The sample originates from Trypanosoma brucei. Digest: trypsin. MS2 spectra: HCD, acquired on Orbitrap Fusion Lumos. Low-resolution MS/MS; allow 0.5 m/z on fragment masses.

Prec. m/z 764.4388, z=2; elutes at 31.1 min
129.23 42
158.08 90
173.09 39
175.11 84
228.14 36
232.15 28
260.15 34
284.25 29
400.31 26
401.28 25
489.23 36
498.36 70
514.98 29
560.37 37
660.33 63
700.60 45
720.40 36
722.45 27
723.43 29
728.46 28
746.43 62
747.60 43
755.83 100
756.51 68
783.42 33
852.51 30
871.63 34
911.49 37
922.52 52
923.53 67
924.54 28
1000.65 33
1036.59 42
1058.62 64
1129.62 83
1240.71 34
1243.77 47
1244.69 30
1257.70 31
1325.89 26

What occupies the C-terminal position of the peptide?
That is arginine (R).

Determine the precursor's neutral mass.
Computed: 1526.863 Da. Method: (m/z − 1.00728) × 2.

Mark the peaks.
175.11 -> y1 +R, 401.28 -> y3 +LI, 871.63 -> y9, 1000.65 -> y10 +E, 1129.62 -> y11 +E, 1243.77 -> y12 +N, 700.60 -> y13^2 +R, 728.46 -> b6, 400.31 -> b7^2 +A, 514.98 -> b10^2 +ASA, 1240.71 -> b12 +VL, 852.51 -> b8-H2O, 755.83 -> parent-H2O^2, 1244.69 -> y12 isotope

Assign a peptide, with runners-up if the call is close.
KRNEEAAASAVLIR
Posterior probability: 99%
Also possible: nothing close